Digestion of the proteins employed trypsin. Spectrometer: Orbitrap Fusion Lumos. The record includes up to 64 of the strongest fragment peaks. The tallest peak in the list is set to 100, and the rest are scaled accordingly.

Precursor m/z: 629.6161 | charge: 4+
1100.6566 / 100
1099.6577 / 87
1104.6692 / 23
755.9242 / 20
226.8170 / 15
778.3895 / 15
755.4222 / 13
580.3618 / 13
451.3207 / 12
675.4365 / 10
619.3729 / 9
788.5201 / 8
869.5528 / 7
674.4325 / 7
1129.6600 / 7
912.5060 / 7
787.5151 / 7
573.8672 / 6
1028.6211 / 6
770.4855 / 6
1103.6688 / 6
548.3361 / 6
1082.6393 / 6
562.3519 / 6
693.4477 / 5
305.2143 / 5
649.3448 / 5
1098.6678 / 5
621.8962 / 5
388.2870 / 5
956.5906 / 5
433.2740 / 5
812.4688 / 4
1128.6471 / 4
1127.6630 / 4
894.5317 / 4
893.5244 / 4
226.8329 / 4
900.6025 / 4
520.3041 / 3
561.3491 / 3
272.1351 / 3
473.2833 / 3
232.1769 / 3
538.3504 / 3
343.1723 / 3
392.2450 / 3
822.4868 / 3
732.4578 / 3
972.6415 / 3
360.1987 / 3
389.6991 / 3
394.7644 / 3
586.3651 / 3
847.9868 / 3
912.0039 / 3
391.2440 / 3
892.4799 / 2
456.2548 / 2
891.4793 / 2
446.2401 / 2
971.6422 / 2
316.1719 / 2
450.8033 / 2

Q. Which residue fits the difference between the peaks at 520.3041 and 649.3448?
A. Spacing 129.0407 -> glutamate (E), residue mass 129.0426.

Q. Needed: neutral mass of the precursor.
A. Evaluating 4 × (m/z − 1.00728) gives 2514.435 Da.

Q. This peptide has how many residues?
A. Residue count: 14.

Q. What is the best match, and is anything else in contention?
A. {"(+304.21)-QSEELAK(+304.21)DIAEIEK(+304.21)": 0.99}

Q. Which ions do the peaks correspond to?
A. 451.3207 (y1), 580.3618 (y2), 693.4477 (y3), 822.4868 (y4), 893.5244 (y5), 433.2740 (b1), 520.3041 (b2), 649.3448 (b3), 778.3895 (b4), 891.4793 (b5), 755.4222 (b8^2+), 912.0039 (b11^2+), 562.3519 (y2-H2O), 675.4365 (y3-H2O), 305.2143 (tag ion), 755.9242 (b8^2+ iso1), 894.5317 (y5 iso1)